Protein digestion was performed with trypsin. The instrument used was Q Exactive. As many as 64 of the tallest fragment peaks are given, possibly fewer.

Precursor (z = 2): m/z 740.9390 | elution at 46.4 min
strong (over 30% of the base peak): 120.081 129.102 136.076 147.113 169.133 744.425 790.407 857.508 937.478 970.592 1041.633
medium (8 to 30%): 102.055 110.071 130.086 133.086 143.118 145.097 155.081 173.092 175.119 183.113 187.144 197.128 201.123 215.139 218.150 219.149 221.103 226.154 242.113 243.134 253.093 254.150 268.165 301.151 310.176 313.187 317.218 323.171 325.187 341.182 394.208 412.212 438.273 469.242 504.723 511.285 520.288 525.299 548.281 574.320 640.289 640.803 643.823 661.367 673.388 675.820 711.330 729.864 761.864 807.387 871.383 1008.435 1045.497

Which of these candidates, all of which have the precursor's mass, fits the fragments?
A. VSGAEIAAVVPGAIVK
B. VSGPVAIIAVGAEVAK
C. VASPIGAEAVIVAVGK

Answer: B

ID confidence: 0.99
What each peak is: 102.055 [imm. E], 129.102 [y(1)-18], 130.086 [y(1)-17], 147.113 [y(1)], 201.123 [y(2)-17], 218.150 [y(2)], 242.113 [int(SGP)], 254.150 [int(GPV)], 268.165 [int(PVA)], 313.187 [a(4)], 317.218 [y(3)], 323.171 [b(4)-18], 325.187 [int(GPVA)], 341.182 [b(4)], 511.285 [b(6)], 574.320 [y(6)], 673.388 [y(7)], 744.425 [y(8)], 857.508 [y(9)], 970.592 [y(10)], 1041.633 [y(11)]